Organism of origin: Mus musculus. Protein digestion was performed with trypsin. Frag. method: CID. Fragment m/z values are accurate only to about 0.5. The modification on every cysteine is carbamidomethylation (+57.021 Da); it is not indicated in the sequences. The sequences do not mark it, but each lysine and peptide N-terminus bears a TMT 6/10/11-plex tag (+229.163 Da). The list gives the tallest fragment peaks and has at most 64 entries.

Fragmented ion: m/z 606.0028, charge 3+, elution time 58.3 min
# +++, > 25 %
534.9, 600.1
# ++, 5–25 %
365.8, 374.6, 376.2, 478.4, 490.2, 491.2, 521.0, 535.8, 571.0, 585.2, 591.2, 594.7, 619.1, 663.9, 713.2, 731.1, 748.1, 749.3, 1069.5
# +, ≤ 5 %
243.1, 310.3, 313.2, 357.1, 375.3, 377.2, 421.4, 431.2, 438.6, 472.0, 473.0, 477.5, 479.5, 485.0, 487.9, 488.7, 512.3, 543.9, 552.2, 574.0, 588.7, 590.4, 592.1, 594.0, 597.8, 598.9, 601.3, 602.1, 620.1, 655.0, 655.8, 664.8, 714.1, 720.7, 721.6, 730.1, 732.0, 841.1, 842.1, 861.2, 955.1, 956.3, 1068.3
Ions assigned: 374.6 [y4(2+)]; 376.2 [y1]; 377.2 [y1 M+1]; 431.2 [y5(2+)]; 478.4 [b6(2+)]; 490.2 [y2]; 534.9 [b7(2+)]; 552.2 [y7(2+)]; 585.2 [b3]; 600.1 [precursor-H2O(3+)]; 602.1 [y3-NH3]; 619.1 [y3]; 620.1 [y3 M+1]; 663.9 [b9(2+) or y9-H2O(2+)]; 713.2 [b4]; 714.1 [b4 M+1]; 720.7 [b10(2+)]; 748.1 [y4]; 749.3 [y4 M+1]; 861.2 [y5]; 1068.3 [b7]
Peptide: NQLQQNIEENK
ID confidence: high, 99%
Close rivals: n/a
PTMs: only the fixed ones; Chemical formula: C71[13C]8H132N20[15N]2O26; Mass error: -1.5 ppm; Bonds covered: 7 of 10; Protein match: Neurabin-1 (Ppp1r9a, H3BJD6); Location: 717-727; Species: Mus musculus; Observed mass: 1814.987 Da